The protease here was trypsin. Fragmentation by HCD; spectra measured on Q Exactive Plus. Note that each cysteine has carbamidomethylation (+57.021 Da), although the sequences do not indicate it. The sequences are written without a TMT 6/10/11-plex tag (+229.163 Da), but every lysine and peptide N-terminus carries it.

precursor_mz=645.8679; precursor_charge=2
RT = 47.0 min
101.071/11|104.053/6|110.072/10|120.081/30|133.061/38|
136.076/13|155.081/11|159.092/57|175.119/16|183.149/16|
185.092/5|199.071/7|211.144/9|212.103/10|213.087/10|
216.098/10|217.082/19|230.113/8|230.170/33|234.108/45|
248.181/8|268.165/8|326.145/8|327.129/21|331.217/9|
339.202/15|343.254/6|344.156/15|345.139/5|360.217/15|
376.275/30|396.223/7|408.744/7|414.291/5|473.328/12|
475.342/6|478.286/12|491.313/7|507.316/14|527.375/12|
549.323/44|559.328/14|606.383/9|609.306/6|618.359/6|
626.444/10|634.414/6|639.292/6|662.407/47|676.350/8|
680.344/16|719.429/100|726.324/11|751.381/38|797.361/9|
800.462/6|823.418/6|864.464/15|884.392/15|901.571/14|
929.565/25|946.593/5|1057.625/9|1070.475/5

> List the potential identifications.
TFALGPLQTN - near certain, 99%

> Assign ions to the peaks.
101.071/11 [imm Q]|104.053/6 [unassigned]|110.072/10 [unassigned]|120.081/30 [imm F]|133.061/38 [y1+]|
136.076/13 [unassigned]|155.081/11 [internal GP]|159.092/57 [unassigned]|175.119/16 [unassigned]|183.149/16 [internal PL-CO]|
185.092/5 [unassigned]|199.071/7 [unassigned]|211.144/9 [internal PL]|212.103/10 [internal QT-H2O]|213.087/10 [unassigned]|
216.098/10 [y2-H2O+]|217.082/19 [y2-NH3+]|230.113/8 [internal QT]|230.170/33 [whole tag]|234.108/45 [y2+]|
248.181/8 [unassigned]|268.165/8 [internal LGP]|326.145/8 [unassigned]|327.129/21 [unassigned]|331.217/9 [b1+]|
339.202/15 [internal PLQ]|343.254/6 [unassigned]|344.156/15 [y3-H2O+]|345.139/5 [y3-NH3+]|360.217/15 [unassigned]|
376.275/30 [unassigned]|396.223/7 [internal GPLQ]|408.744/7 [unassigned]|414.291/5 [unassigned]|473.328/12 [unassigned]|
475.342/6 [unassigned]|478.286/12 [b2+]|491.313/7 [unassigned]|507.316/14 [unassigned]|527.375/12 [unassigned]|
549.323/44 [b3+]|559.328/14 [unassigned]|606.383/9 [unassigned]|609.306/6 [unassigned]|618.359/6 [unassigned]|
626.444/10 [unassigned]|634.414/6 [a4+]|639.292/6 [unassigned]|662.407/47 [b4+]|676.350/8 [unassigned]|
680.344/16 [unassigned]|719.429/100 [b5+]|726.324/11 [unassigned]|751.381/38 [unassigned]|797.361/9 [unassigned]|
800.462/6 [unassigned]|823.418/6 [unassigned]|864.464/15 [unassigned]|884.392/15 [unassigned]|901.571/14 [a7+]|
929.565/25 [b7+]|946.593/5 [unassigned]|1057.625/9 [b8+]|1070.475/5 [unassigned]